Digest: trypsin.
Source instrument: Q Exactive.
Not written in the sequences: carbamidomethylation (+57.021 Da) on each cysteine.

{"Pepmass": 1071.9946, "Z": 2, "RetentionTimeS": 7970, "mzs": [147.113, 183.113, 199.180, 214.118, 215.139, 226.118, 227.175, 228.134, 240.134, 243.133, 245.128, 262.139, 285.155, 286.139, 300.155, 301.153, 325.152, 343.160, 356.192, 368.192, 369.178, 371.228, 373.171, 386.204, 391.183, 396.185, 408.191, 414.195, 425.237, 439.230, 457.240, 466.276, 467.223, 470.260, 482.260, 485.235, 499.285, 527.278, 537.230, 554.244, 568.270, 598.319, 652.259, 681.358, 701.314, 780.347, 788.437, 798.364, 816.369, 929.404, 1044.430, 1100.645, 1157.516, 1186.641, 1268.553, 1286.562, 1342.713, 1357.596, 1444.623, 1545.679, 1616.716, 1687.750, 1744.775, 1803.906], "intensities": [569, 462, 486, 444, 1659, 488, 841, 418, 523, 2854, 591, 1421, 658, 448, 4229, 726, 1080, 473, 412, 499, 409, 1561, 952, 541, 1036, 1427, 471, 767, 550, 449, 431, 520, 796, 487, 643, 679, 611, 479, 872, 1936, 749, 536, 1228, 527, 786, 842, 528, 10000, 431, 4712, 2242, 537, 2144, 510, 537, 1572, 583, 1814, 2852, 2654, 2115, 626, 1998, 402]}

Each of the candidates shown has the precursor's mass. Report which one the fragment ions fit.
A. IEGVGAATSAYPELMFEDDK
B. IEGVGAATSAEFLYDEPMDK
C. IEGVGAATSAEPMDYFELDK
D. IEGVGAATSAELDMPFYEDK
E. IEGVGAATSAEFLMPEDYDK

Result: D, IEGVGAATSAELDMPFYEDK. b and y ions matched: 13 for A, 14 for B, 14 for C, 20 for D and 14 for E.

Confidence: very strong
Peak identities: 147.113 -> y1 | 262.139 -> y2 | 391.183 -> y3 | 554.244 -> y4 | 701.314 -> y5 | 798.364 -> y6 | 929.404 -> y7 | 1044.430 -> y8 | 1157.516 -> y9 | 1286.562 -> y10 | 1357.596 -> y11 | 1444.623 -> y12 | 1545.679 -> y13 | 1616.716 -> y14 | 1687.750 -> y15 | 1744.775 -> y16 | 243.133 -> b2 | 300.155 -> b3 | 527.278 -> b6 | 598.319 -> b7 | 373.171 -> y3-H2O | 780.347 -> y6-H2O | 1268.553 -> y10-H2O | 681.358 -> b8-H2O | 215.139 -> a2 | 499.285 -> a6 | 214.118 -> int GVG | 228.134 -> int VGA | 245.128 -> int PF | 285.155 -> int GVGA | 286.139 -> int EGV | 343.160 -> int EGVG | 408.191 -> int PFY | 537.230 -> int PFYE | 652.259 -> int PFYED